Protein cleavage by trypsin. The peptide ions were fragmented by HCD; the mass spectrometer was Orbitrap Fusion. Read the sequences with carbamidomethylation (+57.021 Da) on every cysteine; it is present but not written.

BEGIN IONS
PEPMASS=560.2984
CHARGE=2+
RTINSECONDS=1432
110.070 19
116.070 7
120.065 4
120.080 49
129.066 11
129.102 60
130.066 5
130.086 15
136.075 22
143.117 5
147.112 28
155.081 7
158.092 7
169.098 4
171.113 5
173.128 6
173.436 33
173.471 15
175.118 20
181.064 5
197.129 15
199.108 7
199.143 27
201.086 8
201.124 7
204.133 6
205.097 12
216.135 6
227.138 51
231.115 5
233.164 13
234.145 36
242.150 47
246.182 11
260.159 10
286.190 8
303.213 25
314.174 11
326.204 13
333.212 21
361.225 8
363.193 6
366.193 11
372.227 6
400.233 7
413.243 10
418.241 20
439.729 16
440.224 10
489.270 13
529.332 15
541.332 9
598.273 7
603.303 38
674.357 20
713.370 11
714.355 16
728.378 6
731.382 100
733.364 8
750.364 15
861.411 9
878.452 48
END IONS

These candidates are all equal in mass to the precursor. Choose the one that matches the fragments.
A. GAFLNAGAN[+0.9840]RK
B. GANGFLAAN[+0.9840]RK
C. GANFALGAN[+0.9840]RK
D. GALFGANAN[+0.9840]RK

Select D (GALFGANAN[+0.9840]RK). Looking at matched b and y ions, we get 7 for A, 5 for B, 5 for C and 11 for D.

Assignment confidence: confident, 98%
Assigned peaks:
120.080	imm. F
129.066	b2
129.102	y1-H2O
130.086	y1-NH3
147.112	y1
205.097	internal-FG
242.150	b3
286.190	y2-NH3
303.213	y2
366.193	y7²⁺
400.233	y3-H2O
418.241	y3
439.729	y8²⁺
489.270	y4
674.357	y6
714.355	y7-NH3
731.382	y7
861.411	y8-NH3
878.452	y8